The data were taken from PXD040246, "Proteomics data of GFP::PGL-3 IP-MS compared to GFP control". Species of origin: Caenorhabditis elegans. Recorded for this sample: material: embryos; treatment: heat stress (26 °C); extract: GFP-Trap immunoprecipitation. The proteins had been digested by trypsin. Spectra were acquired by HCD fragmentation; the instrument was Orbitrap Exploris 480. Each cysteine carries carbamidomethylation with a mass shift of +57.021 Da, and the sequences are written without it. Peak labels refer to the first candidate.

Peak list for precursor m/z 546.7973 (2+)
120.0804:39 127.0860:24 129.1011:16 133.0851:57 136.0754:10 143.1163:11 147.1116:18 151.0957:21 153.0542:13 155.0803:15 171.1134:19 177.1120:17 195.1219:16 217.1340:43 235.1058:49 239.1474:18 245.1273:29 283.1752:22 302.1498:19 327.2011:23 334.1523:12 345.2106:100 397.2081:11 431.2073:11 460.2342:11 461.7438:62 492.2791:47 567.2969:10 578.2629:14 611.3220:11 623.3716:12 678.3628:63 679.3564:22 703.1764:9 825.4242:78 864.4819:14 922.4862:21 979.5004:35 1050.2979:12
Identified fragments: {"147.1116": "y1", "345.2106": "y3", "492.2791": "y4", "678.3628": "y5", "825.4242": "y6", "922.4862": "y7", "461.7438": "y7++", "979.5004": "y8", "171.1134": "b2", "129.1011": "y1-H2O", "327.2011": "y3-H2O", "143.1163": "a2", "127.0860": "GP-CO internal", "155.0803": "GP internal", "217.1340": "PF-CO internal", "245.1273": "PF internal", "302.1498": "GPF internal", "334.1523": "FW internal", "431.2073": "PFW internal", "120.0804": "Imm-F"}
Peptide call: LGPFWFPTK (99%)
Formula: C57H77N11O11; Theoretical neutral mass: 1091.5804 Da; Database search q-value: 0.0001; Protein's organism: Caenorhabditis elegans; Precursor neutral mass: 1091.580 Da